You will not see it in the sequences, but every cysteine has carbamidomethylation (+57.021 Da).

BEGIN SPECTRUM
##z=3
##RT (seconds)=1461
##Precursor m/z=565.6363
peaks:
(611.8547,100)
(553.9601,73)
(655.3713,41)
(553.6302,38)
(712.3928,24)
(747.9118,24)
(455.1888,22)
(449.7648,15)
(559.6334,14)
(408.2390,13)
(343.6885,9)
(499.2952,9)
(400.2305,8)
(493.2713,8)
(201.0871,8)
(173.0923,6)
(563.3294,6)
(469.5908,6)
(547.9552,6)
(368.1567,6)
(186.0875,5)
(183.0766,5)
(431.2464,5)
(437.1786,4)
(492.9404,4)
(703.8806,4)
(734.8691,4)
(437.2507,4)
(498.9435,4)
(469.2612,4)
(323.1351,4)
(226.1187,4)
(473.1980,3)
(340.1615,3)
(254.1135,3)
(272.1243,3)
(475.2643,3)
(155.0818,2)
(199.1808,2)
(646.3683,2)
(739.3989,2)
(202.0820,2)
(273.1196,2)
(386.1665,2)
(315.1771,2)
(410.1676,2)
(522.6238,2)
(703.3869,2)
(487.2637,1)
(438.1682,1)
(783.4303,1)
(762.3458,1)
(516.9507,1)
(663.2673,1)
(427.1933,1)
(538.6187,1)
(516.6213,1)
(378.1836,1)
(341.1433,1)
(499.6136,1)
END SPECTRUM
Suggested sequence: EAANSPQVVLGPSRGGR, 0.99
Modifications: none
Calculated mass: 1693.8860 Da
Measured neutral mass: 1693.887 Da
Order not fixed by the main ion series: P12-R17
Labelled peaks: 315.1771 y6^2 | 343.6885 y7^2 | 400.2305 y8^2 | 449.7648 y9^2 | 499.2952 y10^2 | 563.3294 y11^2 | 611.8547 y12^2 | 655.3713 y13^2 | 712.3928 y14^2 | 475.2643 y14^3 | 747.9118 y15^2 | 498.9435 y15^3 | 783.4303 y16^2 | 522.6238 y16^3 | 201.0871 b2 | 272.1243 b3 | 386.1665 b4 | 473.1980 b5 | 646.3683 y13-18^2 | 703.3869 y14-18^2 | 739.3989 y15-17^2 | 183.0766 b2-18 | 254.1135 b3-18 | 368.1567 b4-18 | 455.1888 b5-18 | 173.0923 a2 | 559.6334 precursor-18^3 | 155.0818 int GP | 186.0875 int AN | 202.0820 int NS | 226.1187 int PQ | 273.1196 int ANS | 427.1933 int NSPQ

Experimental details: Experimental condition: run type: standard. Precursor fragmentation: HCD. Material: synthetic peptides.